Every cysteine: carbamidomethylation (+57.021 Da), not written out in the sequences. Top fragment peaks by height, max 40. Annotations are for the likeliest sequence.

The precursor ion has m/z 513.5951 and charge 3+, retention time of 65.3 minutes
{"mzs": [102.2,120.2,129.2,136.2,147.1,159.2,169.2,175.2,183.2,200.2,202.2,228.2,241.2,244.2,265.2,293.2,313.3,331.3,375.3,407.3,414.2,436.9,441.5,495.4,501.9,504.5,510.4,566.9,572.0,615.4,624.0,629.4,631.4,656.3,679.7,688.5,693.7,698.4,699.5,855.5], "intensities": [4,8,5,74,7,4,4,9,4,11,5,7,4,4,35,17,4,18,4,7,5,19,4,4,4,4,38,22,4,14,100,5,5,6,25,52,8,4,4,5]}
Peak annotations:
mz,ion
175.2,y1
331.3,y2
436.9,y7²⁺
510.4,y8²⁺
566.9,y9²⁺
624.0,y10²⁺
688.5,y11²⁺
293.2,b2
407.3,b3
313.3,y2-H2O
855.5,y7-NH3
679.7,y11-H2O²⁺
265.2,a2
120.2,immonium F
136.2,immonium Y
Candidates:
- YENLFAQLNDRR (0.99)
Modifications: none | Precursor mass error: -0.2 ppm | Share of listed intensity explained: 76% | Backbone bonds with an ion: 7 of 11 | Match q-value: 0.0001 | Order not shown by the fragments: A6-D10

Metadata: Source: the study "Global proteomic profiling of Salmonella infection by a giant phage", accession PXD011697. Material from Salmonella phage SPN3US was analysed. Recorded for this sample: material: cells; medium: M9CA medium with glucose. The enzyme used for digestion was trypsin. MS used: Orbitrap Fusion Lumos. Fragment tolerance: 0.5 m/z.